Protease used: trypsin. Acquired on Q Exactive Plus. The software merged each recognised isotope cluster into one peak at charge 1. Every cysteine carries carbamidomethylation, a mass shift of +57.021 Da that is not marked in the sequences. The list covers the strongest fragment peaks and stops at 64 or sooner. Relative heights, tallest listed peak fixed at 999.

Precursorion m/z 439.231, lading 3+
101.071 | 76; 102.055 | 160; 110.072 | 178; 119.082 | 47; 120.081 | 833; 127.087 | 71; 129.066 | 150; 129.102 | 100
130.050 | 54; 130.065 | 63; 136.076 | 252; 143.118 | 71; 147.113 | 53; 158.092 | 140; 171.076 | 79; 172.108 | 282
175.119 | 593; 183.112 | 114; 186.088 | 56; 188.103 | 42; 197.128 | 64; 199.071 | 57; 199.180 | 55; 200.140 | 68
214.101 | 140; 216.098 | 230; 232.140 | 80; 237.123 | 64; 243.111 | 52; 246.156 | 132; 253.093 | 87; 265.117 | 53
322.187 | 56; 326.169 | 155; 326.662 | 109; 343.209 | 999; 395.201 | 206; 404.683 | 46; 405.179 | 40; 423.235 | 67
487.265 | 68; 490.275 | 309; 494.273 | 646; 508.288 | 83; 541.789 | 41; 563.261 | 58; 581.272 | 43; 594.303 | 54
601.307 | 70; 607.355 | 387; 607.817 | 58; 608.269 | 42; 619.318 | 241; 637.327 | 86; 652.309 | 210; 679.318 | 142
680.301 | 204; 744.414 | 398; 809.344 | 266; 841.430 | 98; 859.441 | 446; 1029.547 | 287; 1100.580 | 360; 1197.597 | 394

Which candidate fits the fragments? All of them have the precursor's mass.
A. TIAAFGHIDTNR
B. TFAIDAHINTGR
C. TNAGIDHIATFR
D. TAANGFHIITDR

C (TNAGIDHIATFR).

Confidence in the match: 99%
Fragment annotation:
y(1)	175.119
y(2)	322.187
y(3)	423.235
y(4)	494.273
y(5)	607.355
y(6)	744.414
y(7)	859.441
y(9)	1029.547
y(10)	1100.580
y(11)++	607.817
b(2)	216.098
y(1)-NH3	158.092
y(7)-H2O	841.430
y(10)-H2O++	541.789
y(11)-NH3	1197.597
b(2)-NH3	199.071
a(2)	188.103
int. AG-CO	101.071
int. AG	129.066
int. NA	186.088
int. NAG	243.111
int. DH	253.093
imm(H)	110.072
imm(F)	120.081